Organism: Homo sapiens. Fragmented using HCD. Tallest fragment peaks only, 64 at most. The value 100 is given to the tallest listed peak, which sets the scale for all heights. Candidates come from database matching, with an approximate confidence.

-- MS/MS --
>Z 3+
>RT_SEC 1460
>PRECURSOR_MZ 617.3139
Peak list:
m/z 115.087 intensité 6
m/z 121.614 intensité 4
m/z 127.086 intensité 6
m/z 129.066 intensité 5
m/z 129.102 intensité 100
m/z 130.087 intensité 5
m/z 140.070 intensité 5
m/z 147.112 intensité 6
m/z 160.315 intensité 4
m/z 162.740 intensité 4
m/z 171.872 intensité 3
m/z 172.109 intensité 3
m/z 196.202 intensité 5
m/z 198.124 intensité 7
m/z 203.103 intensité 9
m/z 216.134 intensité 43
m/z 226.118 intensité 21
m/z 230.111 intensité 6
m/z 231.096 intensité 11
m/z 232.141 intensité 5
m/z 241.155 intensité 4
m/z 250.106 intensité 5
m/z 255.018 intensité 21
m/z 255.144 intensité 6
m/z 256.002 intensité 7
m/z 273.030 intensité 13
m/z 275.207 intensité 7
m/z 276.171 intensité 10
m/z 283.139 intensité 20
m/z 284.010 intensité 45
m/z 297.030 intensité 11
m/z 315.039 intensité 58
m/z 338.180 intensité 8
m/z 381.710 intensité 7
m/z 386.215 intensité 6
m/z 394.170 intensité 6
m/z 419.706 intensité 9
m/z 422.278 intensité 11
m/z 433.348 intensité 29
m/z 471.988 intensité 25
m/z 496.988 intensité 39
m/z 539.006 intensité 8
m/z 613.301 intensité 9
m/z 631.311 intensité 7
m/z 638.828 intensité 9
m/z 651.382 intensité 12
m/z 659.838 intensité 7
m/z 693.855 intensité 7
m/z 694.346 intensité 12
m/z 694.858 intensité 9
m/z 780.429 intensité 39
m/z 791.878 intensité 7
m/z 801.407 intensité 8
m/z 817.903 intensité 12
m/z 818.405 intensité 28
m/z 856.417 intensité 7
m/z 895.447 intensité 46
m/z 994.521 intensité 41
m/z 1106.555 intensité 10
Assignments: {"129.102": "y1-18", "895.447": "y7", "216.134": "b2", "994.521": "y8", "780.429": "y6", "283.139": "int QGP", "817.903": "y14^2", "694.346": "y12-17^2", "651.382": "y5", "422.278": "y3", "638.828": "y11^2", "613.301": "b6-18", "419.706": "b8-18^2", "856.417": "b8", "198.124": "b2-18", "631.311": "b6", "693.855": "y12-18^2", "275.207": "y2", "381.710": "y6-18^2", "147.112": "y1", "130.087": "y1-17"}
Candidate: SKTEQGPQVDETQFKK
Est. probability: 99%
Modified residues: none
Elemental formula: C79H128N22O29
Monoisotopic mass: 1848.9218 Da
Share of listed intensity explained: 47%
Backbone bonds with an ion: 10 of 15
Source protein: Aldehyde dehydrogenase, mitochondrial (ALDH2, P05091)
Taxon: Homo sapiens
Measured neutral mass: 1848.920 Da